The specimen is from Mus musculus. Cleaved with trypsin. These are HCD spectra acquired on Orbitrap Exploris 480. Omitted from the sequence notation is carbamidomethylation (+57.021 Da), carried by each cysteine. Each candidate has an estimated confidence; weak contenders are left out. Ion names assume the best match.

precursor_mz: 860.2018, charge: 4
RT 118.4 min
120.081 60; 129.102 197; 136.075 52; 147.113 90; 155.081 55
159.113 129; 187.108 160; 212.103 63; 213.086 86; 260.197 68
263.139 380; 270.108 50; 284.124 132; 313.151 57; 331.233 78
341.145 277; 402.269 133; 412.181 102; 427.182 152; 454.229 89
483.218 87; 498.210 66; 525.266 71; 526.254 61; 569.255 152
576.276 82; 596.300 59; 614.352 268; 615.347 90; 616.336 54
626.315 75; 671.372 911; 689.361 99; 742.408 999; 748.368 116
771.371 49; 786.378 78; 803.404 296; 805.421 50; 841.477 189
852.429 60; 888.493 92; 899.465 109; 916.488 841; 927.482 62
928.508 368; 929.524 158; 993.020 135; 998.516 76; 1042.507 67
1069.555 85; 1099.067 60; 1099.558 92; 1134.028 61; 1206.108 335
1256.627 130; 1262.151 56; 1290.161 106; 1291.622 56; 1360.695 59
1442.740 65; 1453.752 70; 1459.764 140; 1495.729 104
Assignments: b2-H2O++ (120.081), y1-H2O (129.102), y1 (147.113), internal-PG (155.081), internal-VS-CO (159.113), internal-VS (187.108), internal-PGG (212.103), internal-PD (213.086), y2 (260.197), internal-GPD (270.108), internal-APD (284.124), y3 (331.233), internal-PGGE (341.145), y4 (402.269), internal-PDVD (427.182), internal-PGGEI (454.229), internal-PDVDV (526.254), internal-PGGEID (569.255), b5 (576.276), y6 (614.352), y7 (671.372), b6 (689.361), y8 (742.408), b7-NH3 (786.378), b7 (803.404), y9 (841.477), a8 (888.493), b26+++ (899.465), b8 (916.488), y10 (928.508), b19++ (993.020), b21++ (1099.067), b23++ (1206.108), b12 (1256.627), b25-H2O++ (1290.161), y15 (1453.752)
Top hit: KQGFDLNIPGGEIDTSLKAPDVDVSVAGPDAALK - almost certain, 99%
Mods: none | Elemental formula: C151H245N39O52 | Error: +1.6 ppm | Explained intensity: 75% | Cleavages seen: 17 of 33 | Protein match: AHNAK nucleoprotein (Ahnak, E9Q616) | Protein positions: 4819-4852 | Organism: Mus musculus | Measured neutral mass: 3436.778 Da | Order taken from the database: K1-D5, P9-E12, I13-A19, P20-D21, V22-D23, P29-D30